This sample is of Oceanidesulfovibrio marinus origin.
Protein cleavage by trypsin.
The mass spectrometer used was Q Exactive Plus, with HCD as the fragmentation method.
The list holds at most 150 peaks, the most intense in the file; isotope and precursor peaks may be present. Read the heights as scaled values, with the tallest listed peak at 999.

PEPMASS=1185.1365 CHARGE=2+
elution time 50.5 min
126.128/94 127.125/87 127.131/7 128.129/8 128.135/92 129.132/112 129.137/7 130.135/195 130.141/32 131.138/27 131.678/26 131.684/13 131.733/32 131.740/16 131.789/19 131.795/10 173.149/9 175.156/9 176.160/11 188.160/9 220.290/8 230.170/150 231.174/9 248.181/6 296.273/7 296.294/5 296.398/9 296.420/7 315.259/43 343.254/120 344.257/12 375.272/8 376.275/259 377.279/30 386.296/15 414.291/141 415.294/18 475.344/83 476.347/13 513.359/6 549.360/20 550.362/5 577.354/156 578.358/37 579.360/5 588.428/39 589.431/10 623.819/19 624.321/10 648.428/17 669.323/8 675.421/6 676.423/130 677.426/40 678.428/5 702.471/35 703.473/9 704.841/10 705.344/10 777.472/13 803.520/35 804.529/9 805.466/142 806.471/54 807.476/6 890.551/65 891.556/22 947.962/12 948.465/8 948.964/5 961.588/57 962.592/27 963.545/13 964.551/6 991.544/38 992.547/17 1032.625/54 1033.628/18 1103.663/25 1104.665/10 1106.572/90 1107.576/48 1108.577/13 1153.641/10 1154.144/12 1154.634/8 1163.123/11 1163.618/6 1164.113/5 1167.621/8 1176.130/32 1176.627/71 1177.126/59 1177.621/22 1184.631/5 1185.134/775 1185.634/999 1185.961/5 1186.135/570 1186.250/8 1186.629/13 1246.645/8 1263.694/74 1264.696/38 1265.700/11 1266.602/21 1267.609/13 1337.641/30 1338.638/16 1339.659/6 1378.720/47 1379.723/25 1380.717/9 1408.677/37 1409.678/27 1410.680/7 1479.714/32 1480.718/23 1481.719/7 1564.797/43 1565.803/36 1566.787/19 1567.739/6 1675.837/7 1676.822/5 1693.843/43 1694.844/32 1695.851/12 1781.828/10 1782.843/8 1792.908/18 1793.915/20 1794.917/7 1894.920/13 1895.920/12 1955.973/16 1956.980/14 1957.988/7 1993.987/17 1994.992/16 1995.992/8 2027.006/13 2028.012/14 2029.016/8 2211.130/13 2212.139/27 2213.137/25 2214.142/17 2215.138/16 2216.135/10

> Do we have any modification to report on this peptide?
Yes, it has a TMT 6/10/11-plex tag on the N-terminus, carbamidomethylation on C8 and a TMT 6/10/11-plex tag on K17.

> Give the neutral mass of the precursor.
Neutral mass = 2 × (m/z − 1.00728) = 2368.258 Da.

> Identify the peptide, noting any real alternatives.
[+229.1629]-LAYVEWDC[+57.0215]AAASTNLVK[+229.1629], 0.99

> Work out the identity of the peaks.
126.128 reporter | 127.125 reporter | 127.131 reporter | 128.129 reporter | 128.135 reporter | 129.132 reporter | 129.137 reporter | 130.135 reporter | 130.141 reporter | 131.138 reporter | 230.170 tag ion | 231.174 tag ion M+1 | 315.259 a1 | 343.254 b1 | 344.257 b1 M+1 | 376.275 y1 | 377.279 y1 M+1 | 386.296 a2 | 414.291 b2 | 415.294 b2 M+1 | 475.344 y2 | 476.347 y2 M+1 | 549.360 a3 | 550.362 a3 M+1 | 577.354 b3 | 578.358 b3 M+1 | 579.360 b3 M+2 | 588.428 y3 | 589.431 y3 M+1 | 648.428 a4 | 676.423 b4 | 677.426 b4 M+1 | 678.428 b4 M+2 | 702.471 y4 | 703.473 y4 M+1 | 777.472 a5 | 803.520 y5 | 804.529 y5 M+1 | 805.466 b5 | 806.471 b5 M+1 | 807.476 b5 M+2 | 890.551 y6 | 891.556 y6 M+1 | 961.588 y7 | 962.592 y7 M+1 | 963.545 a6 | 964.551 a6 M+1 | 991.544 b6 | 992.547 b6 M+1 | 1032.625 y8 | 1033.628 y8 M+1 | 1103.663 y9 | 1104.665 y9 M+1 | 1106.572 b7 | 1107.576 b7 M+1 | 1108.577 b7 M+2 | 1176.130 prec-H2O^2+ | 1176.627 prec-NH3^2+ | 1177.126 prec-NH3^2+ M+1 | 1177.621 prec-NH3^2+ M+2 | 1185.134 prec^2+ | 1185.634 prec^2+ M+1 | 1186.135 prec^2+ M+2 | 1186.629 prec^2+ M+3 | 1263.694 y10 | 1264.696 y10 M+1 | 1265.700 y10 M+2 | 1266.602 b8 | 1267.609 b8 M+1 | 1337.641 b9 | 1338.638 b9 M+1 | 1378.720 y11 | 1379.723 y11 M+1 | 1380.717 y11 M+2 | 1408.677 b10 | 1409.678 b10 M+1 | 1410.680 b10 M+2 | 1479.714 b11 | 1480.718 b11 M+1 | 1481.719 b11 M+2 | 1564.797 y12 | 1565.803 y12 M+1 | 1675.837 y13-H2O | 1693.843 y13 | 1694.844 y13 M+1 | 1695.851 y13 M+2 | 1781.828 b14 | 1782.843 b14 M+1 | 1792.908 y14 | 1793.915 y14 M+1 | 1794.917 y14 M+2 | 1894.920 b15 | 1895.920 b15 M+1 | 1955.973 y15 | 1956.980 y15 M+1 | 1957.988 y15 M+2 | 1993.987 b16 | 1994.992 b16 M+1 | 1995.992 b16 M+2 | 2027.006 y16 | 2028.012 y16 M+1 | 2029.016 y16 M+2